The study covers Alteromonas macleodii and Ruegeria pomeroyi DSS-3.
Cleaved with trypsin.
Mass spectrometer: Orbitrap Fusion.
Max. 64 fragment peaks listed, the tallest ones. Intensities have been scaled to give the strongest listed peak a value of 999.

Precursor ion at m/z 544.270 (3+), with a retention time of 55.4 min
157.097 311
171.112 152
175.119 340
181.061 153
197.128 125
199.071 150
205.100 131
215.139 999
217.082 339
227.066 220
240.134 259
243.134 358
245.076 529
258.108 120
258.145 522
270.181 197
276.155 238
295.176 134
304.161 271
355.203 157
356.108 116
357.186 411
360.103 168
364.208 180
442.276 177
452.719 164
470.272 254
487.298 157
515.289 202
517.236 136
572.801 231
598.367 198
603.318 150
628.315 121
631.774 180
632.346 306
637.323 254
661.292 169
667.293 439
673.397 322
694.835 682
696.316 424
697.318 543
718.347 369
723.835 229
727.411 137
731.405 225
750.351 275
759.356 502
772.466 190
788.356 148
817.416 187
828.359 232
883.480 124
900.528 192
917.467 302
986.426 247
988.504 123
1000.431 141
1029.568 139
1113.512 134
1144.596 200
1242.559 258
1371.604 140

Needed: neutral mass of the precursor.
Using (m/z − 1.00728) × 3, the mass is 1629.788 Da.

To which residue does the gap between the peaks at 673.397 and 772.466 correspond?
The gap is 99.069, which matches valine (V), residue mass 99.068.

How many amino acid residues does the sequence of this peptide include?
Its length is 13 residues.

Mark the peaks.
215.139 [a2]; 243.134 [b2]; 258.145 [y2-H2O]; 276.155 [y2]; 360.103 [internal DED]; 515.289 [y8²⁺]; 572.801 [y9²⁺]; 628.315 [y10-H2O²⁺]; 637.323 [y10²⁺]; 673.397 [y5]; 694.835 [y11²⁺]; 750.351 [y12-H2O²⁺]; 759.356 [y12²⁺]; 772.466 [y6]; 900.528 [y7]; 1029.568 [y8]; 1144.596 [y9]; 1242.559 [b10]

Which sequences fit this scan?
IEDEDEQVRQLEK
Assignment confidence: high